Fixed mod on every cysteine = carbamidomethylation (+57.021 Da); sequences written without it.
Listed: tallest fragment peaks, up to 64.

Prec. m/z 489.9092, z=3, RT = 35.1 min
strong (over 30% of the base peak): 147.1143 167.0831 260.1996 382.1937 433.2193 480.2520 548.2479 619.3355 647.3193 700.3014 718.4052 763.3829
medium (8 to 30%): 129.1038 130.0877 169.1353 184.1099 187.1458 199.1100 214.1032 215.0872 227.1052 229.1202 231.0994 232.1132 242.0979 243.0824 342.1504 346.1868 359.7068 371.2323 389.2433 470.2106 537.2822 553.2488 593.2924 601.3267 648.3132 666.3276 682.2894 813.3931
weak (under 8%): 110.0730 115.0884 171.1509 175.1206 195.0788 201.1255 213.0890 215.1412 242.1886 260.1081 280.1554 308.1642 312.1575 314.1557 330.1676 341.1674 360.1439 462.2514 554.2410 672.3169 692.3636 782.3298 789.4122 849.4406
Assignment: [Acetyl]-EYRQMVETELK
Assignment confidence: 90%
Not ruled out: n/a
PTMs: acetylation on the N-terminus; Chemical formula: C63H102N16O22S; Theoretical neutral mass: 1466.7075 Da; Precursor mass error: -1.2 ppm; Explained intensity: 40%; Bond coverage: 6 of 10; Protein: 14-3-3 protein epsilon (YWHAE, P62258); Precursor neutral mass: 1466.706 Da
Peak annotations: y8-18^2 at 480.25; y5 at 619.34; y6 at 718.41; y2 at 260.20; y1 at 147.11; y5-18 at 601.33; y1-18 at 129.10; y1-17 at 130.09; y3-18 at 371.23; y3 at 389.24; y6^2 at 359.71; y7 at 849.44; int ETE at 360.14; int VET-18 at 312.16; int VET at 330.17; y2-18 at 242.19

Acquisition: Taxon: Homo sapiens. The enzyme used for digestion was trypsin. Fragment ions were generated by HCD.